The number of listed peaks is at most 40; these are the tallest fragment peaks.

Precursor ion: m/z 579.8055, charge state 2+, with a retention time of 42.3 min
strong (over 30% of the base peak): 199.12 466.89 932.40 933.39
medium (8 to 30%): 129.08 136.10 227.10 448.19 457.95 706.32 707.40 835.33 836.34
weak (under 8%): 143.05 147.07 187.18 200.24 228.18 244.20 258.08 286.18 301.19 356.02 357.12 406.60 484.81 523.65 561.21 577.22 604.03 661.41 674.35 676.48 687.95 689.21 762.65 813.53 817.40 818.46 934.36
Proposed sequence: ILPEEEFGPK
Conf.: near certain, 99%
PTMs: none
Bond coverage: 8 of 9
Order not fixed by the main ion series: none
Annotation:
* 147.07 = y1
* 244.20 = y2
* 301.19 = y3
* 448.19 = y4
* 577.22 = y5
* 706.32 = y6
* 835.33 = y7
* 932.40 = y8
* 466.89 = y8 2+
* 227.10 = b2
* 129.08 = y1-H2O
* 689.21 = y6-NH3
* 817.40 = y7-H2O
* 457.95 = y8-H2O 2+
* 199.12 = a2
* 707.40 = y6 iso1
* 836.34 = y7 iso1
* 933.39 = y8 iso1

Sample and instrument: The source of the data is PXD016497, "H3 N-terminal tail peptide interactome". Organism(s): Xenopus laevis. The sample: material: egg extract; extract: biotinylated H3.3 N-terminal tail peptide pull-down, streptavidin beads. Protein cleavage by trypsin. Peptides were fragmented with HCD and the spectra were recorded on Orbitrap Fusion. Expect fragment mass errors of up to 0.5 m/z.